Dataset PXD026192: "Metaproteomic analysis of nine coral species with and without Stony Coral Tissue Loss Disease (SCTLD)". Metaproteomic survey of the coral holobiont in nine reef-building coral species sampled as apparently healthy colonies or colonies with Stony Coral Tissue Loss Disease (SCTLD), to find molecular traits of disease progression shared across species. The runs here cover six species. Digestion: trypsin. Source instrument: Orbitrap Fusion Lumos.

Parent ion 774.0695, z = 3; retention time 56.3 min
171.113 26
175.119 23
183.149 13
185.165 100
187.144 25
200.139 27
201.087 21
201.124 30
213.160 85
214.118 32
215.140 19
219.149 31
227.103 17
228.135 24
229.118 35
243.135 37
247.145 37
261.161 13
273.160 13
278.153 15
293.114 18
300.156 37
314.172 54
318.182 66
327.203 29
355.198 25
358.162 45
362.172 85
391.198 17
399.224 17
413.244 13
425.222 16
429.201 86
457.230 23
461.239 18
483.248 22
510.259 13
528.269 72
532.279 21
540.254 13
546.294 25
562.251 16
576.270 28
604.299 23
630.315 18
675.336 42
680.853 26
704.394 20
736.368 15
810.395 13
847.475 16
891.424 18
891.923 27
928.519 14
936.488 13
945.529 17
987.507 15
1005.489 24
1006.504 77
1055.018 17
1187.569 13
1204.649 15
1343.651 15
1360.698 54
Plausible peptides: {"VLVNLYEEPEKPANALDFMK": "90%"}
PTMs: none; Monoisotopic mass: 2319.1821 Da; Explained intensity: 30%; Bond coverage: 7 of 19; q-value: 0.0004
Explained peaks: 185.17 = a2; 213.16 = b2; 278.15 = y2; 300.16 = internal ALD; 327.20 = internal LVN; 355.20 = internal PEK; 391.20 = internal NLY; 425.22 = y3; 540.25 = y4; 680.85 = y12^2; 736.37 = y13-H2O^2; 891.42 = y15^2; 891.92 = y15^2 isotope; 1006.50 = y9; 1360.70 = y12